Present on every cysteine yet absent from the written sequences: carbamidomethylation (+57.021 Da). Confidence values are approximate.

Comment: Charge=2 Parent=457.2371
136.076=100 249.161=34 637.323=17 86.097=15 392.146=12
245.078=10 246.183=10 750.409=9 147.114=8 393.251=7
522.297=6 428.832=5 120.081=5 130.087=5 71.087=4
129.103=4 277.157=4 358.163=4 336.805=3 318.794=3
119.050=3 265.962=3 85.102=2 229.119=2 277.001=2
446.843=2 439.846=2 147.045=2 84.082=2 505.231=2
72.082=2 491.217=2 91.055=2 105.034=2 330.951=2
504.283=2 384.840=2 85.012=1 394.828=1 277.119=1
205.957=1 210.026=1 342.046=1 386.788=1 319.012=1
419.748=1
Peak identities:
- y1 +K, 147.114
- y2 +V, 246.183
- y3 +F, 393.251
- y4 +E, 522.297
- y5 +D, 637.323
- y6 +L, 750.409
- b2 +YL, 277.157
- y1-H2O, 129.103
- y1-NH3, 130.087
- y4-H2O, 504.283
- a2, 249.161
- internal-LD, 229.119
- internal-DE, 245.078
- internal-EF, 277.119
- internal-LDE, 358.163
- internal-DEF, 392.146
- internal-DEFV, 491.217
- internal-LDEF, 505.231
- immonium V, 72.082
- immonium K-NH3, 84.082
- immonium L/I, 86.097
- immonium F, 120.081
- immonium Y, 136.076
Plausible peptides:
  YLDEFVK (near certain)
Theoretical neutral mass: 912.4593 Da | Precursor error: +0.4 ppm | Matched intensity: 84% | Bonds covered: 6 of 6 | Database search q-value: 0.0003 | Order not shown by the fragments: none

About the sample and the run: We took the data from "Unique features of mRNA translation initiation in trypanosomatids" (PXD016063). The study's record names Leishmania tarentolae and Trypanosoma cruzi strain CL Brener. enzyme=trypsin. The instrument used was Q Exactive.